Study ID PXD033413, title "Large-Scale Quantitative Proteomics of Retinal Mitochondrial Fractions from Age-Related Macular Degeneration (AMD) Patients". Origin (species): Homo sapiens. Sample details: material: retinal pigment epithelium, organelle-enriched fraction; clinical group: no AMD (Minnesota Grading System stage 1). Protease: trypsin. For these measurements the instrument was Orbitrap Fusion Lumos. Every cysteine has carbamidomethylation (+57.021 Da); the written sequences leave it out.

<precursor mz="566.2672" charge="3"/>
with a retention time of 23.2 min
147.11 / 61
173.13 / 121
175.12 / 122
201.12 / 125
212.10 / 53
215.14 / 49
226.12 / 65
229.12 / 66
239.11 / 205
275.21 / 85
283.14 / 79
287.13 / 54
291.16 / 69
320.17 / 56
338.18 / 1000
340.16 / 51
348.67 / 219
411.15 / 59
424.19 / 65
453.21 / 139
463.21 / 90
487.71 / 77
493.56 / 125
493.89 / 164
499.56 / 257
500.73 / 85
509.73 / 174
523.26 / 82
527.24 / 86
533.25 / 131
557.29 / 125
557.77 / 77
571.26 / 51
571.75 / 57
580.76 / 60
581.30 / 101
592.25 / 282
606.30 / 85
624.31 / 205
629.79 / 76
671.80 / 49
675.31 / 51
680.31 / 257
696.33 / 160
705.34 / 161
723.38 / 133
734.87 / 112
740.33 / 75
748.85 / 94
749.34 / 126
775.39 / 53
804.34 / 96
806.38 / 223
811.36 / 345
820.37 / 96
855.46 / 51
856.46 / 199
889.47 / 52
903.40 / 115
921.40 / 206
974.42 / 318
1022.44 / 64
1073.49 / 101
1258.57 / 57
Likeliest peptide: VTHTGQVYDDKDYR [0.99]
Elemental formula: C73H109N21O26
Share of listed intensity explained: 57%
Cleavages seen: 12 of 13
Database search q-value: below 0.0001
Protein: NADH dehydrogenase [ubiquinone] iron-sulfur protein 6, mitochondrial (NDUFS6, O75380)
Position in protein: 39-52
Organism: Homo sapiens
Neutral mass: 1695.780 Da
Residues the ladder does not order: G5-Q6
Fragment assignments:
173.13 a2
175.12 y1
201.12 b2
239.11 int(TH)
287.13 int(TGQ)
291.16 y4^2+
320.17 b3-18
338.18 b3
340.16 y5-17^2+
348.67 y5^2+
424.19 int(HTGQ)
453.21 y3
487.71 y7^2+
499.56 y12^3+
533.25 y13^3+
581.30 y4
606.30 b6-18
624.31 b6
629.79 y10^2+
671.80 b12-17^2+
680.31 b12^2+
696.33 y5
723.38 b7
740.33 y12-17^2+
748.85 y12^2+
811.36 y6
974.42 y7
1073.49 y8
1258.57 y10